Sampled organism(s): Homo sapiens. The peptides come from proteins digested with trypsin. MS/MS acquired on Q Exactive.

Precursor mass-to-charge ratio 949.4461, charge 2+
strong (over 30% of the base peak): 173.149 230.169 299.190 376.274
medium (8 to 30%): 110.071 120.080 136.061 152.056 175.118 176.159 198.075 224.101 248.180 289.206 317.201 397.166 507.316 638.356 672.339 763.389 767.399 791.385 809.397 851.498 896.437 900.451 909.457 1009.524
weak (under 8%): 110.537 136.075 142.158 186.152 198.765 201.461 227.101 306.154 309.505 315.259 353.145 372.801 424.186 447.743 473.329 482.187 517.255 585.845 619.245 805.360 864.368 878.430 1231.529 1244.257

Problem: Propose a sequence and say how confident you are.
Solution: (tmt)-S(ph)PEEHLEEMMK(tmt)
How sure: 0.99

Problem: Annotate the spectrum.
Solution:
110.071  Imm-H
230.169  intact tag
376.274  y1
397.166  b1
507.316  y2
517.255  b7-H3PO4²⁺
638.356  y3
767.399  y4
791.385  b5-H3PO4
878.430  y5-H2O
896.437  y5
900.451  prec-H3PO4²⁺
1009.524  y6

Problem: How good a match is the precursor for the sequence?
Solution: That is an error of +0.4 ppm, since the calculated m/z is 949.4457.

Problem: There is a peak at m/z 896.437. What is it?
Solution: Ion y5 is the peak at m/z 896.437: the last 5 residues (EEMMK), charge 1+.

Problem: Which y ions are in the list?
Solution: y1, y2, y3, y4, y5 and y6.

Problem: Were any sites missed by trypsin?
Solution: No missed cleavages.